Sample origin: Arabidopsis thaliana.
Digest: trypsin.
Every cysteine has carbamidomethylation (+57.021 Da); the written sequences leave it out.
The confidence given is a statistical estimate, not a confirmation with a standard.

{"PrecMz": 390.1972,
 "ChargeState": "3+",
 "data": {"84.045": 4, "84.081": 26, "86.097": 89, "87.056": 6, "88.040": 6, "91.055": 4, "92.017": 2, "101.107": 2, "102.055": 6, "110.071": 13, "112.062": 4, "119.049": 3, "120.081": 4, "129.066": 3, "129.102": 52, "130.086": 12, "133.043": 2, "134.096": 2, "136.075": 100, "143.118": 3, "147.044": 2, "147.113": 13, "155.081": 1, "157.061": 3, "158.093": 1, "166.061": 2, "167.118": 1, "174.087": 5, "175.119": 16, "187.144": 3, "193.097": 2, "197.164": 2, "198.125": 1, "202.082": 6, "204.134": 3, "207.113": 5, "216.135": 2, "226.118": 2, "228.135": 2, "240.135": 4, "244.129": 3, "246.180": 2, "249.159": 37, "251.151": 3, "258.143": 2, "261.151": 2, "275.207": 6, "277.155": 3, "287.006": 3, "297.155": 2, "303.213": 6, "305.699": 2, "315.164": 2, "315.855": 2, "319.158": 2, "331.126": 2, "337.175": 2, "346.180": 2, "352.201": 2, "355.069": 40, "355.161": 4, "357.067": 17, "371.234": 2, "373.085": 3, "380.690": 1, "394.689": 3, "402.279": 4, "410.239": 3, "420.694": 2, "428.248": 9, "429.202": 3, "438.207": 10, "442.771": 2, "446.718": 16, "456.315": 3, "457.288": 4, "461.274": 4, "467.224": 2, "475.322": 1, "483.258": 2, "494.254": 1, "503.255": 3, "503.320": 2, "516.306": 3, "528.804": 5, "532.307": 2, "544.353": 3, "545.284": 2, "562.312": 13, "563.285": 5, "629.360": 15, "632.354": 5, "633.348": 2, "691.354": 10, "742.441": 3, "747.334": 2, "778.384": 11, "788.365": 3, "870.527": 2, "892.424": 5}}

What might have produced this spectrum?
YINSECVKR
P(correct): 99%
Competing matches: none close

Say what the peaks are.
84.045: imm. E-H2O | 84.081: imm. K-NH3 | 86.097: imm. L/I | 87.056: imm. N | 101.107: imm. K | 102.055: imm. E | 133.043: imm. C(cam) | 136.075: imm. Y | 158.093: y1-NH3 | 174.087: internal NS-CO | 175.119: y1 | 202.082: internal NS | 228.135: internal IN | 249.159: a2 | 277.155: b2 | 297.155: internal INS-H2O | 303.213: y2 | 315.164: internal INS | 331.126: internal NSE | 337.175: y5-H2O²⁺ | 346.180: y5²⁺ | 380.690: y6-H2O²⁺ | 402.279: y3 | 438.207: y7-NH3²⁺ | 446.718: y7²⁺ | 494.254: y8-H2O²⁺ | 503.255: y8²⁺ | 545.284: y4-NH3 | 562.312: y4 | 691.354: y5 | 778.384: y6 | 892.424: y7